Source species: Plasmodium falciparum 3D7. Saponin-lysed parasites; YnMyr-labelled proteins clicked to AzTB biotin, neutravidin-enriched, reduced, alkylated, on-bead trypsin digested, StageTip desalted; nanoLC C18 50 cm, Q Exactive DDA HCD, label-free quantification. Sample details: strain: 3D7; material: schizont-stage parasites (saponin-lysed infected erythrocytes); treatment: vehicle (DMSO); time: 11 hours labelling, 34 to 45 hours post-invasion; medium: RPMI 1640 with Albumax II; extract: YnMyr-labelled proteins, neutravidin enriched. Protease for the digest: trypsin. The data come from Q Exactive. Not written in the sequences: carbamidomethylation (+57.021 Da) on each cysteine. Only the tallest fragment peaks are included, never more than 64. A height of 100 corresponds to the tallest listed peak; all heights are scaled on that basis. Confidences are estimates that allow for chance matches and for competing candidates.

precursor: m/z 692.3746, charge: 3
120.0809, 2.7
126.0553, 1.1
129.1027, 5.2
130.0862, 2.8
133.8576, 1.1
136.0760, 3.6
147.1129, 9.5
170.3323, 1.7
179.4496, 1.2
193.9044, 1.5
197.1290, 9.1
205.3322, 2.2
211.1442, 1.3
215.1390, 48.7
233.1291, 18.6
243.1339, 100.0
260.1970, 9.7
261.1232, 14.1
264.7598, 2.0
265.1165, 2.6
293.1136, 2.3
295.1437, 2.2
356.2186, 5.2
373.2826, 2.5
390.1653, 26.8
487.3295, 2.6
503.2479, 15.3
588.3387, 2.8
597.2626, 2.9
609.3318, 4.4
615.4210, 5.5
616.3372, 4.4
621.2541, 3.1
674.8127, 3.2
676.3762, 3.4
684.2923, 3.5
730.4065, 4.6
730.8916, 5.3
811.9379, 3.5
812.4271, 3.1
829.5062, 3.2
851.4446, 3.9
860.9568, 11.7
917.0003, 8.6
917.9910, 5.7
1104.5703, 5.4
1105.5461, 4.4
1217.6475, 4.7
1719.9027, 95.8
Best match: LELPYELLCDVDKNLLK (confidence 0.99)
Formula: C94H155N21O29S; Calculated monoisotopic mass: 2074.1020 Da; Mass error: -0.0 ppm; Explained intensity: 85%; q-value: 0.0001
Peaks accounted for: 129.10 y1-H2O, 130.09 y1-NH3, 136.08 Y immonium, 147.11 y1, 211.14 int(LP), 215.14 a2, 233.13 int(PY-CO), 243.13 b2, 260.20 y2, 261.12 int(PY), 265.12 int(YE-CO), 293.11 int(YE), 356.22 b3, 373.28 y3, 390.17 int(PYE), 487.33 y4, 503.25 int(ELPY), 588.34 a5, 609.33 y10²⁺, 615.42 y5, 616.34 b5, 730.41 y12²⁺, 811.94 y13²⁺, 829.51 y7, 851.44 y14-H2O²⁺, 917.00 y15²⁺, 1104.57 y9, 1217.65 y10, 1719.90 y14